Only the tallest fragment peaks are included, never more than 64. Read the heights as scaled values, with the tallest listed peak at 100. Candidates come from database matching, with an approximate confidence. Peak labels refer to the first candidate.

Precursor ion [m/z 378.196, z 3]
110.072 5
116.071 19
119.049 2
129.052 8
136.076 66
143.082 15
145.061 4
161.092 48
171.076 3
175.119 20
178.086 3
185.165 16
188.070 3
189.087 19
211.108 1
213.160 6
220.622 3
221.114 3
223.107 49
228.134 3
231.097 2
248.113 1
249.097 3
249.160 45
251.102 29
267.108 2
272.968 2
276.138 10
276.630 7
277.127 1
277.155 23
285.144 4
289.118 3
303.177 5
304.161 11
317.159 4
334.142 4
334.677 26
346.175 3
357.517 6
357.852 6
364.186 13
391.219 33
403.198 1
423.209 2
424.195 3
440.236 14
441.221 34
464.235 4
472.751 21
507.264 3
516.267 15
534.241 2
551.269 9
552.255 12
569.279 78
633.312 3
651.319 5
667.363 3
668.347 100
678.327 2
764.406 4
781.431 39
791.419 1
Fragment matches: 110.07 imm H | 136.08 imm Y | 161.09 a2 | 171.08 b2-H2O | 175.12 y1 | 185.17 int. LV-CO | 189.09 b2 | 213.16 int. LV | 221.11 y3(2+) | 223.11 int. SY-CO | 228.13 int. VQ | 249.16 int. YL-CO | 251.10 int. SY | 267.11 int. HQ(deam) | 276.63 y4-NH3(2+) | 277.16 int. YL | 285.14 y4(2+) | 304.16 y2 | 334.14 b3-H2O | 334.68 y5(2+) | 346.18 int. SYL-H2O | 364.19 int. SYL | 391.22 y6(2+) | 423.21 y3-H2O | 424.20 y3-NH3 | 441.22 y3 | 464.24 y7-NH3(2+) | 472.75 y7(2+) | 507.26 y8-H2O(2+) | 516.27 y8(2+) | 551.27 y4-H2O | 552.26 y4-NH3 | 569.28 y4 | 651.32 y5-NH3 | 668.35 y5 | 764.41 y6-NH3 | 781.43 y6
ID: TSYLVQHQ(deam)R
Confidence: probable
Modifications: deamidation on Q8
Formula: C49H77N15O16
Share of listed intensity explained: 86%
Backbone bonds with an ion: 8 of 8
Measured neutral mass: 1131.566 Da
Order not shown by the fragments: none

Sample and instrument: Species: Homo sapiens. The digest was prepared with trypsin. Note that fragmentation was by HCD.